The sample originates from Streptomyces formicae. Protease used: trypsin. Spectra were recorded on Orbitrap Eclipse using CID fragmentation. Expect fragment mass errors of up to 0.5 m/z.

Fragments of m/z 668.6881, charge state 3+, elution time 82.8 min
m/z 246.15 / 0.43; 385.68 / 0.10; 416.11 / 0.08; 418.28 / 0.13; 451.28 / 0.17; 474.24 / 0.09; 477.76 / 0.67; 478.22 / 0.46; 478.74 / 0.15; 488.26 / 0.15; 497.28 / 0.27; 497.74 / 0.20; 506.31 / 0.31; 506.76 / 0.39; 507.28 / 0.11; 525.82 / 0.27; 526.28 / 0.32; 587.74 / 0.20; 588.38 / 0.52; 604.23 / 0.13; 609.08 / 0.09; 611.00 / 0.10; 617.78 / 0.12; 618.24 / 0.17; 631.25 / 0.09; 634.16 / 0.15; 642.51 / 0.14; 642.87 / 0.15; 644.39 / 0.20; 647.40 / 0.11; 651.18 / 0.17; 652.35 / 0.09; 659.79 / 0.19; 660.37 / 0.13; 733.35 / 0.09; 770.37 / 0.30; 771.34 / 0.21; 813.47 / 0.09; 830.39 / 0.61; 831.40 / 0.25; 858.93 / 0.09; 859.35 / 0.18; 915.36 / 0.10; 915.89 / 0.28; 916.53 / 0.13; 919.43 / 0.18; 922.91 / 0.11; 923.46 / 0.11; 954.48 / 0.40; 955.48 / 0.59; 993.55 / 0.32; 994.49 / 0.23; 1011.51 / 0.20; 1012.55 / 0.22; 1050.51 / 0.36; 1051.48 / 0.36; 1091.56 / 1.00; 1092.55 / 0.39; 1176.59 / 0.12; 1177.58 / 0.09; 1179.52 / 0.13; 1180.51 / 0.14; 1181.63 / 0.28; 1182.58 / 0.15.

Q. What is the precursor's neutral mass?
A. Multiplying (m/z − 1.00728) by 3 gives a neutral mass of 2003.042 Da.

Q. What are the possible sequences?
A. (+304.21)-PLEGEYGPSPAQWIR
Estimated confidence: 99%
Lower-ranked matches: nothing close

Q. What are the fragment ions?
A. 477.76 [y8^2+], 830.39 [b5], 954.48 [y8], 506.76 [y9^2+], 1050.51 [b7], 993.55 [b6], 770.37 [y6], 525.82 [b7^2+], 831.40 [b5 iso1], 994.49 [b6 iso1], 644.39 [b3], 587.74 [y10^2+], 1011.51 [y9], 617.78 [b9^2+], 385.68 [y6^2+], 915.36 [b14^2+], 858.93 [b13^2+], 474.24 [y3]

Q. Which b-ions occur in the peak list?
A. b3, b5, b6, b7, b9, b13 and b14.

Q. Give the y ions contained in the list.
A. y3, y6, y8, y9 and y10.

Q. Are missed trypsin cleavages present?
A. None.